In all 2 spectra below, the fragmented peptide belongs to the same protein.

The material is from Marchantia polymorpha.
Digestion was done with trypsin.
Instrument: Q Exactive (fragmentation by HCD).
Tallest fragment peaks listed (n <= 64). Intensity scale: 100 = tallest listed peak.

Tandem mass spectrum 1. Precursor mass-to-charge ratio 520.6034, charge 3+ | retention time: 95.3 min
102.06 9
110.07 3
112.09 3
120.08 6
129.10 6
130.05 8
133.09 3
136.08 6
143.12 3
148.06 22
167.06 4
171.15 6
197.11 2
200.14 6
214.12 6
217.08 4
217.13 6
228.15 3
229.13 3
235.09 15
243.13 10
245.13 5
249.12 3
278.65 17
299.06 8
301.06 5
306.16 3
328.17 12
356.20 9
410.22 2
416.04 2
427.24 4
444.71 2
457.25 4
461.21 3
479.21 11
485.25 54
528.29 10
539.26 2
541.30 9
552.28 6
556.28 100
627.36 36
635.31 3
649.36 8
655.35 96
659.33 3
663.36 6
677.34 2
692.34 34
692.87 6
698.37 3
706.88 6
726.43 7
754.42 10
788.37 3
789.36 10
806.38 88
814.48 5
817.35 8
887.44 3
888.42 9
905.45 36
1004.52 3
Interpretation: RAQEAVVNGRPFSE (99%)
Peaks accounted for: 102.06 is imm. E; 112.09 is imm. R-NH3; 120.08 is imm. F; 130.05 is y1-H2O; 148.06 is y1; 217.08 is y2-H2O; 217.13 is int. PF-CO; 228.15 is b2; 235.09 is y2; 243.13 is b4^2; 245.13 is int. PF; 278.65 is b5^2; 328.17 is int. NGR; 356.20 is b3; 427.24 is int. VNGR; 444.71 is y8-NH3^2; 457.25 is a4; 461.21 is y4-H2O; 479.21 is y4; 485.25 is b4; 528.29 is a5; 539.26 is b5-NH3; 541.30 is b10^2; 556.28 is b5; 627.36 is a6; 635.31 is y5; 655.35 is b6; 663.36 is b12^2; 692.34 is y6; 698.37 is b13-NH3^2; 706.88 is b13^2; 726.43 is a7; 754.42 is b7; 788.37 is y7-H2O; 789.36 is y7-NH3; 806.38 is y7; 887.44 is y8-H2O; 888.42 is y8-NH3; 905.45 is y8; 1004.52 is y9

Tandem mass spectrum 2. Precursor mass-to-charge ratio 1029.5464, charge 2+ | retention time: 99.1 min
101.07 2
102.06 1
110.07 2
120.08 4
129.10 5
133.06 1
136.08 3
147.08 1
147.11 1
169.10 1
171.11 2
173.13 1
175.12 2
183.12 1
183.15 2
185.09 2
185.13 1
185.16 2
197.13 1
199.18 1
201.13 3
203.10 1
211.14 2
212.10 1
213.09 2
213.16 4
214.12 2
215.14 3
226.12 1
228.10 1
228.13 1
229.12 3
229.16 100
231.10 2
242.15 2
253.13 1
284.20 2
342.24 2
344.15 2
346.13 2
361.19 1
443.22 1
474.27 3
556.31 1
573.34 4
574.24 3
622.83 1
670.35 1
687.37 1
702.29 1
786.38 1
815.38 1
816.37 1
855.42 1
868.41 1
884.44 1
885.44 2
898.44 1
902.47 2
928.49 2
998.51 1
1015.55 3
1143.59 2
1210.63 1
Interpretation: VLFNVNSQLQTEDIDIPL (99%)
Peaks accounted for: 101.07 is imm. Q; 102.06 is imm. E; 120.08 is imm. F; 185.16 is a2; 201.13 is int. DI-CO; 203.10 is int. TE-CO; 211.14 is y2-H2O; 213.09 is int. TE-H2O; 213.16 is b2; 214.12 is int. NV; 229.12 is int. DI; 229.16 is y2; 231.10 is int. TE; 242.15 is int. QL; 342.24 is y3; 344.15 is int. DID; 346.13 is int. TED; 361.19 is int. FNV; 443.22 is int. NSQL; 474.27 is b4; 556.31 is b5-NH3; 573.34 is b5; 670.35 is b6-NH3; 687.37 is b6; 885.44 is b8-NH3; 902.47 is b8; 998.51 is b9-NH3; 1015.55 is b9; 1143.59 is b10

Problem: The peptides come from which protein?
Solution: F-ATPase gamma subunit (Mp_5g19870, A0AAF6BK76).

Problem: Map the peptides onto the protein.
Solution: RAQEAVVNGRPFSE (94-107), VLFNVNSQLQTEDIDIPL (112-129).

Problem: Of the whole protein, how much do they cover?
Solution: 32/384 residues (8%).